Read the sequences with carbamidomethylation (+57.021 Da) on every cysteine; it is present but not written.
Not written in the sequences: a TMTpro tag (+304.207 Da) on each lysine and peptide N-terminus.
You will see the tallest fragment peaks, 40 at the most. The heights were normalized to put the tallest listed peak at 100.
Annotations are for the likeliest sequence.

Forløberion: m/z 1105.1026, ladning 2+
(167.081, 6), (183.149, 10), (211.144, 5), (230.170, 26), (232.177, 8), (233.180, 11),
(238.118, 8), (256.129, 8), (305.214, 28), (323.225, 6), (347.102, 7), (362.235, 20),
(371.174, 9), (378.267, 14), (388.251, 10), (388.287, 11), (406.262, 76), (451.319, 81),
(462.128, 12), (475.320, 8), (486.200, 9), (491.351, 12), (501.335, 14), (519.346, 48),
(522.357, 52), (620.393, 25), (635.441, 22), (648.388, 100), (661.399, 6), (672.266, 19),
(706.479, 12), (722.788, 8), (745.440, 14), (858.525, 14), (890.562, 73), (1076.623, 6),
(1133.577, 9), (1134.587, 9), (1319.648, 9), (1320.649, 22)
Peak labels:
183.149: internal PI-CO
211.144: internal PI
238.118: internal PSA-H2O
256.129: internal PSA
305.214: tag ion
347.102: internal CDA
371.174: internal PIC
378.267: a(1)+
406.262: b(1)+
451.319: y(1)+
462.128: internal CDAD
486.200: internal PICD
491.351: a(2)+
501.335: b(2)-H2O+
519.346: b(2)+
522.357: y(2)+
620.393: a(3)+
635.441: y(3)+
648.388: b(3)+
672.266: internal PICDAD
706.479: y(4)+
745.440: b(4)+
858.525: b(5)+
890.562: y(6)+
1076.623: y(8)+
1133.577: b(7)+
1134.587: b(7)+ isotope
1319.648: b(9)+
Leading candidate: TLEPICDADPSALAK, probability 99%
Mods: only the fixed ones; Chemical formula: C84[13C]14H163N19[15N]4O31S; Calculated mass: 2208.1957 Da; Explained intensity: 83%; Source protein: RNA binding motif protein 26 (Rbm26, D3ZRC3); Protein's organism: Rattus norvegicus; Measured neutral mass: 2208.191 Da

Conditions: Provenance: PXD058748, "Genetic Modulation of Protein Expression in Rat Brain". The sample was obtained from Rattus norvegicus. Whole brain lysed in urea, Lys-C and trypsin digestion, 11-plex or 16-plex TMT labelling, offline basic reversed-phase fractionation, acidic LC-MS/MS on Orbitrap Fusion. Sample details: material: whole brain. Proteins were subjected to digestion with trypsin. Which instrument and fragmentation? Orbitrap Fusion and HCD.